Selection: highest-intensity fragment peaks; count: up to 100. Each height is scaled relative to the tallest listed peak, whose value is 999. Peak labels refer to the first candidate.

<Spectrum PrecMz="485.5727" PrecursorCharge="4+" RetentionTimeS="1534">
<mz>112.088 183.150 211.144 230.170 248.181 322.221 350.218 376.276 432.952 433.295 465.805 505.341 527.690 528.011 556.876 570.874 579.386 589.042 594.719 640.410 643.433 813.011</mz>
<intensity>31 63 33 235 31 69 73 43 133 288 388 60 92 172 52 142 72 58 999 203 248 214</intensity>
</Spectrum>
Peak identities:
mz,ion
112.09,Imm-R-NH3
183.15,int(PL-CO)
211.14,int(PL)
230.17,cleaved tag
322.22,y(4)++
376.28,y(1)
432.95,b(7)+++
433.30,y(2)
465.81,b(4)++
505.34,y(7)++
527.69,y(10)+++
570.87,b(6)++
640.41,b(7)-NH3++
643.43,y(4)
Best hit: [TMT6plex]-EITK[TMT6plex]PLRPLGK[TMT6plex], firm
Modified residues: a TMT 6/10/11-plex tag on the N-terminus, a TMT 6/10/11-plex tag on K4 and a TMT 6/10/11-plex tag on K11 | Formula: C81[13C]12H162N19[15N]3O21 | Backbone bonds with an ion: 6 of 10 | Species: Homo sapiens | Measured neutral mass: 1938.262 Da | Order taken from the database: I2-K4, P5-L6, P8-L9

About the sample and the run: Source species: Homo sapiens. Experimental condition: strain: NCI-H1155; material: cells; health: lung cancer cell line; dose: 1 µM; time: 3 h; extract: IMAC phosphopeptide enrichment; tmt channels: DMSO vehicle, foretinib, cabozantinib (duplicates each). Digestion of the proteins employed trypsin. Spectrometer: Q Exactive.